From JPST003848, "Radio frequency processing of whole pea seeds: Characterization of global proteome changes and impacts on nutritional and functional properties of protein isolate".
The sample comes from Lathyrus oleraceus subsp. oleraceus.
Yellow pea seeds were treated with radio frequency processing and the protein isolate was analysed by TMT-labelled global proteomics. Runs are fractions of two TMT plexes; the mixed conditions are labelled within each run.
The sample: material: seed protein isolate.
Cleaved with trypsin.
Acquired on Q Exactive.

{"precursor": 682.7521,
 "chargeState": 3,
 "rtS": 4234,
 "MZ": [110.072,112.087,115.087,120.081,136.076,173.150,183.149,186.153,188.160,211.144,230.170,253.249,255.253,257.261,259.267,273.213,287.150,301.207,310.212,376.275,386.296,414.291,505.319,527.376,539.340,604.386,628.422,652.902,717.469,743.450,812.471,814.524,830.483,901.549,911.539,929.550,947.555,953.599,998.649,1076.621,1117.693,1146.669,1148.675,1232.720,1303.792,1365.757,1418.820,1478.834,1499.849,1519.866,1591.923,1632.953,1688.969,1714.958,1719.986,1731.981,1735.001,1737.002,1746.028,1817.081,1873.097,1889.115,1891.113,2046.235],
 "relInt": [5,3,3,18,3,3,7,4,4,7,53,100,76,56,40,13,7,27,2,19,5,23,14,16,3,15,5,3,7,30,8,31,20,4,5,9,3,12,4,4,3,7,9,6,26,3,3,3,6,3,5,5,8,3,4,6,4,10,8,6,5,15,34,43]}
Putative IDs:
  (+229.16)-ALLTDSVFRPLVEK(+229.16), probability 0.99
Modifications: a TMT 6/10/11-plex tag on the N-terminus and a TMT 6/10/11-plex tag on K14; Formula: C89[13C]8H162N20[15N]2O25; Theoretical neutral mass: 2045.2291 Da; Matched intensity: 49%; Backbone bonds with an ion: 13 of 13; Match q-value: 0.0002; Organism: Pisum sativum; Observed mass: 2045.234 Da; Residues whose order the peaks leave open: none
Identified fragments: 376.275 = y1; 505.319 = y2; 604.386 = y3; 717.469 = y4; 814.524 = y5; 1117.693 = y7; 1303.792 = y9; 1418.820 = y10; 1519.866 = y11; 1632.953 = y12; 1746.028 = y13; 301.207 = b1; 414.291 = b2; 527.376 = b3; 628.422 = b4; 743.450 = b5; 830.483 = b6; 929.550 = b7; 1076.621 = b8; 1232.720 = b9; 953.599 = y6-NH3; 812.471 = b6-H2O; 911.539 = b7-H2O; 273.213 = a1; 386.296 = a2; 901.549 = a7; 2046.235 = p; 310.212 = PLV internal; 112.087 = immonium R-NH3; 120.081 = immonium F; 230.170 = tag ion